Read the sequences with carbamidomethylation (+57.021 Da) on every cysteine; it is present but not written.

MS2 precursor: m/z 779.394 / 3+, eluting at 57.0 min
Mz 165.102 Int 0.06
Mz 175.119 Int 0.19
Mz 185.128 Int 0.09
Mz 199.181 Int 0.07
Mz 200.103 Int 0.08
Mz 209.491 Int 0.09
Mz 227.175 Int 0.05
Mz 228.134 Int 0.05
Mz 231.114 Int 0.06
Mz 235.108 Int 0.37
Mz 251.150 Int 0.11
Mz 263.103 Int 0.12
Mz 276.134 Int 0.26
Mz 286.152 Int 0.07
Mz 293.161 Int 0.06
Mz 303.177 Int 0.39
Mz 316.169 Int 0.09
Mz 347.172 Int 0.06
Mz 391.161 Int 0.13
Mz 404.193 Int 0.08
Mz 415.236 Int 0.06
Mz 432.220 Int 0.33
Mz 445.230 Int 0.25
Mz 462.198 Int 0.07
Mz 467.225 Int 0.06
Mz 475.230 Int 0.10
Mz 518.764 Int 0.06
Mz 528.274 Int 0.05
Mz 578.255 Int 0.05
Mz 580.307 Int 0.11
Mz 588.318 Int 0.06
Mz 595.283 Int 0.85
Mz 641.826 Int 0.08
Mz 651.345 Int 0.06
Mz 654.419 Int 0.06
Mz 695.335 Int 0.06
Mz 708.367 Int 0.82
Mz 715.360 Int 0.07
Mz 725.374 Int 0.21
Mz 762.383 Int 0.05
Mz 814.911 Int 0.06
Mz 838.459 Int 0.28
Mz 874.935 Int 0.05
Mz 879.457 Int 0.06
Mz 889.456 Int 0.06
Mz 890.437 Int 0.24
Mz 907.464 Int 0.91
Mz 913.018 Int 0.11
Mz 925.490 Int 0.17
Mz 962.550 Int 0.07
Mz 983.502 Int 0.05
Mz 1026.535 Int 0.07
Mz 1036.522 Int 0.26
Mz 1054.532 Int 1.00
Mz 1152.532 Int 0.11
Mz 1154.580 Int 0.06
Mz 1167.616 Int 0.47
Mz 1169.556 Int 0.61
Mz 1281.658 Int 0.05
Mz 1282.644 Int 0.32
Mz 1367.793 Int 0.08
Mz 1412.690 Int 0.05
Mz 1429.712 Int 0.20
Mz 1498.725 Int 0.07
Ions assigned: nothing assigned
Peptide call: no peptide assigned
Precursor neutral mass: 2335.160 Da

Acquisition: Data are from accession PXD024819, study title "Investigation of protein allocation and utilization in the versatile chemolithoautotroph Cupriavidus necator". The material is from Cupriavidus necator H16. Sample details: strain: H16 (DSM 428); genome: GCA_000009285.2; material: whole cells; setting: chemostat steady state; medium: minimal medium, ammonium limitation (fructose carbon source); dilution rate: 0.20 per hour. Protein cleavage by trypsin. Note that the data were acquired on Q Exactive HF with HCD fragmentation.